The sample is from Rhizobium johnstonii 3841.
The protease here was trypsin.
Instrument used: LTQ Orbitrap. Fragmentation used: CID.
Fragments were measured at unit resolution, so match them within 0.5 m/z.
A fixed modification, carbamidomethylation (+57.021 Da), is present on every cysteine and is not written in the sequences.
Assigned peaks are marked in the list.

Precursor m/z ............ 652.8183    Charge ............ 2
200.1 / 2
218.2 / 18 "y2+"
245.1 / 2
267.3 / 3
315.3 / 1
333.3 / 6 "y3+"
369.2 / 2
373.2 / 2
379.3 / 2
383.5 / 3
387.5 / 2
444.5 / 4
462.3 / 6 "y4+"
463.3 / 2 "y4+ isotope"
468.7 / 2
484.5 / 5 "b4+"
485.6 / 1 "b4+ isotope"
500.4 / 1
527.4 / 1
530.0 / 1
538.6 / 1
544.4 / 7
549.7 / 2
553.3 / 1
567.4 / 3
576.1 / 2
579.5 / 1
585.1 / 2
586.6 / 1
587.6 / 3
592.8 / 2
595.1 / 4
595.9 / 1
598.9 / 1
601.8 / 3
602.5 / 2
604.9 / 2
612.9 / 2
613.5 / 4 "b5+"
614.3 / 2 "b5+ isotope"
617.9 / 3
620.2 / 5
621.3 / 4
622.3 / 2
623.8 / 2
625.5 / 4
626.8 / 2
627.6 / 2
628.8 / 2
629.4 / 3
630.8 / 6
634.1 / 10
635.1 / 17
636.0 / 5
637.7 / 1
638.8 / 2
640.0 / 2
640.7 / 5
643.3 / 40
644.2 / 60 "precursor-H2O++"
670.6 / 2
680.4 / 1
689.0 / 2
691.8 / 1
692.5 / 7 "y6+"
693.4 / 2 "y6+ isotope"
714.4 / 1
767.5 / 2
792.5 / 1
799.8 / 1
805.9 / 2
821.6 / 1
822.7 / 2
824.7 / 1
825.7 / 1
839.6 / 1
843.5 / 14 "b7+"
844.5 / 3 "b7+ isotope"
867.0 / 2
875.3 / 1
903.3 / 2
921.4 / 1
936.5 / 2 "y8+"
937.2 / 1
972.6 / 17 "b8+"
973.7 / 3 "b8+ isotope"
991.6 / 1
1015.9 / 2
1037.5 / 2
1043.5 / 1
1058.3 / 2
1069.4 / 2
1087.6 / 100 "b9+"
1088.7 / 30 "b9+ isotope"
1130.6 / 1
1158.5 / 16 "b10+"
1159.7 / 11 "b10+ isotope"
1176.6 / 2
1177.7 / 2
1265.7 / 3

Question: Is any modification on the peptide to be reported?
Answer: No modifications to list.

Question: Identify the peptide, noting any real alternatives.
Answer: VLRDETEEDAK, probability 99%

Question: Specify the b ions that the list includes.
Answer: b4, b5, b7, b8, b9 and b10.